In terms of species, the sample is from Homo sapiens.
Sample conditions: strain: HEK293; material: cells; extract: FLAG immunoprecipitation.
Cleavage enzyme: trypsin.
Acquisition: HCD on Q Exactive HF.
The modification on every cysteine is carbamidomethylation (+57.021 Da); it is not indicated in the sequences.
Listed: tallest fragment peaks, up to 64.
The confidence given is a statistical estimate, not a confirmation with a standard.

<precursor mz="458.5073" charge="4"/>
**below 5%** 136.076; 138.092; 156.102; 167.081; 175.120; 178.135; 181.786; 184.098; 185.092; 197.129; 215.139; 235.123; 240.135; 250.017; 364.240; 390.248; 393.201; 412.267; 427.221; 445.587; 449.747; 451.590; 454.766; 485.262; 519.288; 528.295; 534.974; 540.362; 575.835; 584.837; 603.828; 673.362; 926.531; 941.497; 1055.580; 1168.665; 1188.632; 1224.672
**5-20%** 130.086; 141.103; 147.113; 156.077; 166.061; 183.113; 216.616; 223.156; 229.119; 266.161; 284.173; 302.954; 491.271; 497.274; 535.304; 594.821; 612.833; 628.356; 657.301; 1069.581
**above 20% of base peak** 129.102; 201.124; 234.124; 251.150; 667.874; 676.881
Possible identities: {"DLLHPSLEEEKKKHK": 0.99}
Theoretical neutral mass: 1829.9999 Da | Mass error: +0.1 ppm | Explained intensity: 70% | Cleavages seen: 11 of 14 | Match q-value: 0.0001 | Protein match: Ribosomal protein eS27-like (RPS27L, Q71UM5) | Position in protein: 6-20 | Species: Homo sapiens
Annotated peaks: a2 (201.124) | y11(2+) (676.881) | internal-LH (251.150) | y11-18(2+) (667.874) | y1-18 (129.102) | internal-LH-28 (223.156) | y10(2+) (628.356) | y12(3+) (497.274) | b2 (229.119) | y1 (147.113) | y2 (284.173) | y13(3+) iso1 (535.304) | y2-18 (266.161) | y1-17 (130.086) | y13(3+) (534.974) | y8(2+) (528.295) | y4 (540.362) | y8-18(2+) (519.288) | internal-PS (185.092) | y11(3+) (451.590) | y9(2+) (584.837) | y8 (1055.580) | y7-18(2+) (454.766) | y3 (412.267) | y6-18(2+) (390.248) | internal-PSLE (427.221) | y9-18(2+) (575.835) | y9 (1168.665) | internal-PS-18 (167.081) | b4(2+) (240.135) | y3(3+) (138.092) | y7 (926.531)